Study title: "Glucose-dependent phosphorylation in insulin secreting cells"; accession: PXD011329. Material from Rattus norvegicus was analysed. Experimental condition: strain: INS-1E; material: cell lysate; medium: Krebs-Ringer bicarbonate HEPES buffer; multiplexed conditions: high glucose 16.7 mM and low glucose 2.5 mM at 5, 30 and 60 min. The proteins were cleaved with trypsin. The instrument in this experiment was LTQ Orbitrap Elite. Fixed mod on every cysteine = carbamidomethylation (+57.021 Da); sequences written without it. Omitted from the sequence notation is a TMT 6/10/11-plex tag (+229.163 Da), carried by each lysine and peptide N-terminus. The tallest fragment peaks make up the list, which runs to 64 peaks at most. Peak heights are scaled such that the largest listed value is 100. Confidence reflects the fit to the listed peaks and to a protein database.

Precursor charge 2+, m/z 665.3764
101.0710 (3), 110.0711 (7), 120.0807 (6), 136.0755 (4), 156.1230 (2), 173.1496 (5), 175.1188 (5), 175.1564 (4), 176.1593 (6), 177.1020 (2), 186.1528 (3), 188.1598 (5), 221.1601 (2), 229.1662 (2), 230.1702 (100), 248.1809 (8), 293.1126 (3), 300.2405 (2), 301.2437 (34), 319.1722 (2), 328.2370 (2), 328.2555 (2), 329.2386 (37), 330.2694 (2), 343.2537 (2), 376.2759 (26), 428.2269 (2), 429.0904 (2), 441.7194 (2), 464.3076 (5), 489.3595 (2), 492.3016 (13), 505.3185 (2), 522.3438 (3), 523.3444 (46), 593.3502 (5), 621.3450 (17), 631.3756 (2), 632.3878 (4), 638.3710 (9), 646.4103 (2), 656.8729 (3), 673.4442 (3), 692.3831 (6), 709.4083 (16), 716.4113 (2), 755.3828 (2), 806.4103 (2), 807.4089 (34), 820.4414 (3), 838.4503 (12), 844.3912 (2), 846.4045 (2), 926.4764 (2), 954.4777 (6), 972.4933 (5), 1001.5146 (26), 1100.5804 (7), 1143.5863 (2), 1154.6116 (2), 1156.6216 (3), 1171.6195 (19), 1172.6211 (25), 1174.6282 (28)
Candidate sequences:
1) VYEADFK (firm)
Formula: C57[13C]8H98N10[15N]2O17; Calculated monoisotopic mass: 1328.7382 Da; Mass error: +0.0 ppm; Matched intensity: 68%; Backbone bonds with an ion: 6 of 6; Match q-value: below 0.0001; Residues whose order the peaks leave open: none
Assignments: 120.0807 immonium F, 136.0755 immonium Y, 230.1702 tag ion, 293.1126 internal-YE, 301.2437 a1, 329.2386 b1, 376.2759 y1, 464.3076 a2, 492.3016 b2, 523.3444 y2, 593.3502 a3, 621.3450 b3, 638.3710 y3, 692.3831 b4, 709.4083 y4, 807.4089 b5, 820.4414 y5-H2O, 838.4503 y5, 926.4764 a6, 954.4777 b6, 1001.5146 y6